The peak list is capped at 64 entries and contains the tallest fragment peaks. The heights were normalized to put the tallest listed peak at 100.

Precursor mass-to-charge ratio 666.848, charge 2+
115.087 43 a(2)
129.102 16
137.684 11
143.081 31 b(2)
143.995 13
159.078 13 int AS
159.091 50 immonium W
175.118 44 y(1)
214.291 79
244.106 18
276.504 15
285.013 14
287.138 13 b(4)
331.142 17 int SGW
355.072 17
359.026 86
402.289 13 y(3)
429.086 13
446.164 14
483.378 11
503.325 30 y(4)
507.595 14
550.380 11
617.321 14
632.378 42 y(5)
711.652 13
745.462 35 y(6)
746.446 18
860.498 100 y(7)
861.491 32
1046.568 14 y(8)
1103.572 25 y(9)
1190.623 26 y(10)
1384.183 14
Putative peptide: AASGWDIETVKR [99%]
Modifications: none; Formula: C58H93N17O19; Monoisotopic mass: 1331.6834 Da; Cleavages seen: 9 of 11; Protein's organism: Mycobacterium tuberculosis; Neutral mass: 1331.681 Da; Residues the ladder does not order: V10-K11

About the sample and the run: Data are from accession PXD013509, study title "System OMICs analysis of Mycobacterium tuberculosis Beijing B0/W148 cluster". This one is from Mycobacterium tuberculosis. Sample details: material: cells; medium: Middlebrook 7H9 with OADC; extract: whole-cell lysate, in-gel trypsin digest. Digestion protease: trypsin. Source instrument: Q Exactive.